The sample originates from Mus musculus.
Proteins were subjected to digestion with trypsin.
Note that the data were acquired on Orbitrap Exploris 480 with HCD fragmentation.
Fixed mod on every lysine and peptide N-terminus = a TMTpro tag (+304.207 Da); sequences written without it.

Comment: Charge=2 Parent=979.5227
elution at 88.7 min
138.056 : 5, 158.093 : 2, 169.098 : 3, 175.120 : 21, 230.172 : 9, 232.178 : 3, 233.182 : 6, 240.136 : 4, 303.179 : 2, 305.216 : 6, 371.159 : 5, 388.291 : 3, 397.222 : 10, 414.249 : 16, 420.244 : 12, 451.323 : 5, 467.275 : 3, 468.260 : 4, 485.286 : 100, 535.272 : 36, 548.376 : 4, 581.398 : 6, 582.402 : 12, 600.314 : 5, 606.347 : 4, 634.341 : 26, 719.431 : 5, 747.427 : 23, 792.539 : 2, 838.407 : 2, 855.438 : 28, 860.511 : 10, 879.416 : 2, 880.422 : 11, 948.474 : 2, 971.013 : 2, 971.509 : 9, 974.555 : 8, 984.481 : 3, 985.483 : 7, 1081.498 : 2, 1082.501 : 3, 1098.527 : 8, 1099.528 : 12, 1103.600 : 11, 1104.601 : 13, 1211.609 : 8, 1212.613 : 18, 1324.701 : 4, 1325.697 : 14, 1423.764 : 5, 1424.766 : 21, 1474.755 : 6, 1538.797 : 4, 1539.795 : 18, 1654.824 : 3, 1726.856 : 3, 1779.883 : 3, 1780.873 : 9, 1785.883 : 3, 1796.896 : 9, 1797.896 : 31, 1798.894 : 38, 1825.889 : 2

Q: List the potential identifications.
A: DDVILNEPSADAPAAR 99%

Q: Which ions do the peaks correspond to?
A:
- 158.093: y1-NH3
- 169.098: internal-AP
- 175.120: y1
- 240.136: internal-APA
- 305.216: cleaved tag
- 371.159: internal-PSAD
- 397.222: y4-NH3
- 414.249: y4
- 420.244: b1
- 468.260: y5-NH3
- 485.286: y5
- 535.272: b2
- 600.314: y6
- 606.347: a3
- 634.341: b3
- 719.431: a4
- 747.427: b4
- 838.407: y9-NH3
- 855.438: y9
- 860.511: b5
- 971.013: precursor-NH3²⁺
- 974.555: b6
- 984.481: y10
- 1081.498: y11-NH3
- 1098.527: y11
- 1103.600: b7
- 1104.601: b7 iso1
- 1211.609: y12
- 1324.701: y13
- 1423.764: y14
- 1538.797: y15

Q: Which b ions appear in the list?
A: b1, b2, b3, b4, b5, b6 and b7.

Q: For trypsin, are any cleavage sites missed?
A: Missed cleavages: none.

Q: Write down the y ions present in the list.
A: y1, y4, y5, y6, y9, y10, y11, y12, y13, y14 and y15.

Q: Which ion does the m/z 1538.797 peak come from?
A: What appears at m/z 1538.797 is y15, namely the last 15 residues (DVILNEPSADAPAAR), charge 1+.